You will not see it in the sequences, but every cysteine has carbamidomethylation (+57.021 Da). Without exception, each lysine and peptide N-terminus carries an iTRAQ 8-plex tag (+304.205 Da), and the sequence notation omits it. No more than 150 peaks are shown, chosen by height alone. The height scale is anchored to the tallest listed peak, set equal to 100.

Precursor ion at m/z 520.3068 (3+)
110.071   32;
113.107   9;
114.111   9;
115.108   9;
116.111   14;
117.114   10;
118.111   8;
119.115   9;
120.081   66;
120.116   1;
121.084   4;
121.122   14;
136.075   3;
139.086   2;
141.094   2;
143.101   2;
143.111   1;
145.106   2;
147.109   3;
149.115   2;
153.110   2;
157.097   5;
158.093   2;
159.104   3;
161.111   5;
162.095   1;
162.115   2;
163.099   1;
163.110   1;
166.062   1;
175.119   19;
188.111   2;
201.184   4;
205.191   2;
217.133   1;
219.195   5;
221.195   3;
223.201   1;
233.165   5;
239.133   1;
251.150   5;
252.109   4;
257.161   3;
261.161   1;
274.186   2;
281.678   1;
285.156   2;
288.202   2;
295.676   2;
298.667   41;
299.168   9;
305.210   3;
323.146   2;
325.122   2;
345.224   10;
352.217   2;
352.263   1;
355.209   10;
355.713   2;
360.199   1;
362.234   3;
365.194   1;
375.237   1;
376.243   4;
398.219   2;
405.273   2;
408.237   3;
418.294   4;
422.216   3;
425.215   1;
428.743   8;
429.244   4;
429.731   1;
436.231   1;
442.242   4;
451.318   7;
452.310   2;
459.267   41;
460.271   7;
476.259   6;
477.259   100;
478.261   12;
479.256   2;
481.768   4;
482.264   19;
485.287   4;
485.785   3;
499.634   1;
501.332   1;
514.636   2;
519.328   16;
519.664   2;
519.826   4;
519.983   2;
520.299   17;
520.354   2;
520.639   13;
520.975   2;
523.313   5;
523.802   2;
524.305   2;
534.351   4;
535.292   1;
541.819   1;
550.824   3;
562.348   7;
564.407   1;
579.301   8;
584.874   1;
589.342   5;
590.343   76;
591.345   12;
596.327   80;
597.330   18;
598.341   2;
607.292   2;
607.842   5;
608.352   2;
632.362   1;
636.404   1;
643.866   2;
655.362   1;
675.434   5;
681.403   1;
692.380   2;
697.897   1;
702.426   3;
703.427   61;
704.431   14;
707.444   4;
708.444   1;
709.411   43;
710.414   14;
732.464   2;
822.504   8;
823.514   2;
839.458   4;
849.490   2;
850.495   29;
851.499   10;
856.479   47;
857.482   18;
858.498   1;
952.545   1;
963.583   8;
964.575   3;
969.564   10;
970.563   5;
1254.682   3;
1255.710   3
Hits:
- GDILFLHNAVR, firm, 99%
Mods: only the fixed ones
Molecular formula: C64[13C]7H115N20[15N]O18
Theoretical neutral mass: 1557.8934 Da
Precursor error: +3.3 ppm
Explained intensity: 75%
Backbone bonds with an ion: 10 of 10
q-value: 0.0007
Protein match: Signal peptidase complex catalytic subunit SEC11 (PTTT1_LOCUS17220, A0A8J9S4E1)
Residues: 69-79
Measured neutral mass: 1557.899 Da
Residues whose order the peaks leave open: none
Peak identities:
110.07 → H immonium
113.11 → reporter
114.11 → reporter
115.11 → reporter
116.11 → reporter
117.11 → reporter
118.11 → reporter
119.12 → reporter
120.12 → reporter
121.12 → reporter
158.09 → y(1)-NH3
175.12 → y(1)
233.17 → internal LF-CO
251.15 → internal LH
252.11 → internal HN
257.16 → y(2)-NH3
261.16 → internal LF
274.19 → y(2)
285.16 → internal NAV
298.67 → y(5)++
299.17 → y(5)++ isotope
305.21 → tag ion
323.15 → internal HNA
345.22 → y(3)
355.21 → y(6)++
355.71 → y(6)++ isotope
362.23 → b(1)
365.19 → internal LHN
398.22 → internal FLH
422.22 → internal HNAV
428.74 → y(7)++
429.24 → y(7)++ isotope
436.23 → internal LHNA
442.24 → y(4)-NH3
459.27 → y(4)
460.27 → y(4) isotope
477.26 → b(2)
478.26 → b(2) isotope
485.29 → y(8)++
485.79 → y(8)++ isotope
550.82 → b(7)++
562.35 → a(3)
579.30 → y(5)-NH3
590.34 → b(3)
591.35 → b(3) isotope
596.33 → y(5)
597.33 → y(5) isotope
607.84 → b(8)++
675.43 → a(4)
692.38 → y(6)-NH3
703.43 → b(4)
704.43 → b(4) isotope
709.41 → y(6)
710.41 → y(6) isotope
822.50 → a(5)
823.51 → a(5) isotope
839.46 → y(7)-NH3
850.50 → b(5)
851.50 → b(5) isotope
856.48 → y(7)
857.48 → y(7) isotope
952.55 → y(8)-NH3
963.58 → b(6)
969.56 → y(8)
970.56 → y(8) isotope

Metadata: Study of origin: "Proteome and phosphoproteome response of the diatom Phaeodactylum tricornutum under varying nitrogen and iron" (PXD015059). Species sampled: Phaeodactylum tricornutum. Recorded for this sample: material: cells. Enzyme used for proteolysis: trypsin. Instrument: LTQ Orbitrap Velos.